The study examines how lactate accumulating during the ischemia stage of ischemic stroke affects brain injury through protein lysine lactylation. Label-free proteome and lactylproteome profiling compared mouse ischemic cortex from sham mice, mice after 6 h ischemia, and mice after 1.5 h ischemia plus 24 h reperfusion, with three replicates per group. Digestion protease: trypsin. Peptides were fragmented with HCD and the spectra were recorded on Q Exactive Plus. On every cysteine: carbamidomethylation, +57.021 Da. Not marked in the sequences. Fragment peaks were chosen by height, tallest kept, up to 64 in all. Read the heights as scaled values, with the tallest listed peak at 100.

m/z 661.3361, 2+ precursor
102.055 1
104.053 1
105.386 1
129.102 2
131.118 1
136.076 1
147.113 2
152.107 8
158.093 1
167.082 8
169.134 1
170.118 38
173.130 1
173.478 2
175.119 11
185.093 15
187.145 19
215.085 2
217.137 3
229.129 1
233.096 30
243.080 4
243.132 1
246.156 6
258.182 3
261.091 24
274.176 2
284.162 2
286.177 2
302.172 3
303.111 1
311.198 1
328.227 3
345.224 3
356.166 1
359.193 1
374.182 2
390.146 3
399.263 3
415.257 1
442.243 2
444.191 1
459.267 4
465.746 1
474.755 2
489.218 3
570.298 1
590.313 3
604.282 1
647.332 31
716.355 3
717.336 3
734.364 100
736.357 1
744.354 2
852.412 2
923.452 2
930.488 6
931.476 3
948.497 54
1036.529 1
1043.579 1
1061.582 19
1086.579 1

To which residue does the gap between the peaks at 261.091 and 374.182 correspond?
For a gap of 113.091, the match is leucine or isoleucine (L/I), with residue mass 113.084.

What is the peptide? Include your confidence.
EMIK(hib)SGMNVAR [0.90]

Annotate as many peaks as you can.
102.055 = a1; 104.053 = imm(M); 158.093 = y1-NH3; 175.119 = y1; 229.129 = y2-NH3; 233.096 = a2; 243.080 = b2-H2O; 246.156 = y2; 261.091 = b2; 274.176 = int. K(hib)S-CO; 284.162 = int. K(hib)S-H2O; 302.172 = int. K(hib)S; 303.111 = int. GMN; 345.224 = y3; 356.166 = b3-H2O; 359.193 = int. K(hib)SG; 374.182 = b3; 390.146 = int. SGMN; 415.257 = int. IK(hib)S; 442.243 = y4-NH3; 459.267 = y4; 465.746 = y8-H2O 2+; 474.755 = y8 2+; 570.298 = b4-H2O; 590.313 = y5; 647.332 = y6; 716.355 = y7-H2O; 717.336 = y7-NH3; 734.364 = y7; 930.488 = y8-H2O; 931.476 = y8-NH3; 948.497 = y8; 1043.579 = y9-H2O; 1061.582 = y9